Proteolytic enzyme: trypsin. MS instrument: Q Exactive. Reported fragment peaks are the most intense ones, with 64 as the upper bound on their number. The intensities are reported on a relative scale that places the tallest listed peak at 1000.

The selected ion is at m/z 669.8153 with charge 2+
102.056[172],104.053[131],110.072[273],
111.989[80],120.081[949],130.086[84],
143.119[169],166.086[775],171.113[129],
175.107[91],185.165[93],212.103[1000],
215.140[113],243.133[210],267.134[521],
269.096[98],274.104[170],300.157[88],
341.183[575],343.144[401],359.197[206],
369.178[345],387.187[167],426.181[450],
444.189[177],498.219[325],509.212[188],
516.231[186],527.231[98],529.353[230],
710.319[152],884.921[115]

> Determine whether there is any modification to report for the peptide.
Nope.

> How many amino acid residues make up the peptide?
It contains 12 residues.

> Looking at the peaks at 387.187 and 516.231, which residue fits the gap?
Delta = 129.044; match: glutamate (E) (residue mass 129.043).

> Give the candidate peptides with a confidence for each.
ESGLEIPNMTTF
ID confidence: confident, 99%

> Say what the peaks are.
166.09 → y1 +F
267.13 → y2 +T
710.32 → y6
274.10 → b3 +ESG
387.19 → b4 +L
516.23 → b5 +E
369.18 → b4-H2O
498.22 → b5-H2O
102.06 → a1
143.12 → internal GL-CO
171.11 → internal GL
212.10 → internal PN
215.14 → internal LE-CO
243.13 → internal LE
300.16 → internal GLE
343.14 → internal PNM
444.19 → internal PNMT
104.05 → Imm-M
120.08 → Imm-F

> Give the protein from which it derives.
Repressor Rok (rok, O34857), residues 147 to 158.

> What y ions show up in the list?
y1, y2 and y6.